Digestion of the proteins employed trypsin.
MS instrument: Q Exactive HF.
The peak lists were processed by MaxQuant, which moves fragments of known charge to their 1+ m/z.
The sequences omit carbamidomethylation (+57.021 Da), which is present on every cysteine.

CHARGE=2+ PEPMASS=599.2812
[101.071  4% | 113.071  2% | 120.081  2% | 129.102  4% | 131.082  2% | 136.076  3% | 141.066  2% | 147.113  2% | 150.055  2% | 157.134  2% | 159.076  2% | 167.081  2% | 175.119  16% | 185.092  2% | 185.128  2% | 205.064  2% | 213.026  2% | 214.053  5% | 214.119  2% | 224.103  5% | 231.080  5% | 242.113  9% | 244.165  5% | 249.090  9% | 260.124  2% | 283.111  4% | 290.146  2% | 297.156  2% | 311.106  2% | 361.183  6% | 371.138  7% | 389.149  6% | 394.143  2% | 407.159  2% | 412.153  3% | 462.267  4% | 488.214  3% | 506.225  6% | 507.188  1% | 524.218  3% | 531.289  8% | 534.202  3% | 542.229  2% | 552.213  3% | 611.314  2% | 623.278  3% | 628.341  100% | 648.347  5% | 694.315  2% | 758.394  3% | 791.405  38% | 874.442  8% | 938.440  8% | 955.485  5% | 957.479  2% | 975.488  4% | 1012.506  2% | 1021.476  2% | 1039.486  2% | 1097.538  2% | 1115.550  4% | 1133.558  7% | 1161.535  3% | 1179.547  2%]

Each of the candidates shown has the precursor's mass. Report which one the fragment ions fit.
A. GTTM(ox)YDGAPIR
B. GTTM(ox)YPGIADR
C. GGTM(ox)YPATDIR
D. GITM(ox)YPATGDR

Candidate B, GTTM(ox)YPGIADR. Compare the matched b and y ions: 8 for A, 11 for B, 1 for C and 2 for D.

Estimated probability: 99%
Identified fragments:
ion	m/z
a2	131.082
immonium Y	136.076
b2-H2O	141.066
IA-CO internal	157.134
b2	159.076
y1	175.119
IA internal	185.128
TM(ox)-H2O internal	231.080
b3-H2O	242.113
TM(ox) internal	249.090
b3	260.124
M(ox)Y-CO internal	283.111
y2	290.146
M(ox)Y internal	311.106
y3	361.183
b4-H2O	389.149
TM(ox)Y-H2O internal	394.143
b4	407.159
TM(ox)Y internal	412.153
b5-CH4SO	506.225
y5	531.289
b5-H2O	552.213
y6-NH3	611.314
y6	628.341
y7	791.405
y8-CH4SO	874.442
y8	938.440
y9-CH4SO	975.488
y9-H2O	1021.476
y9	1039.486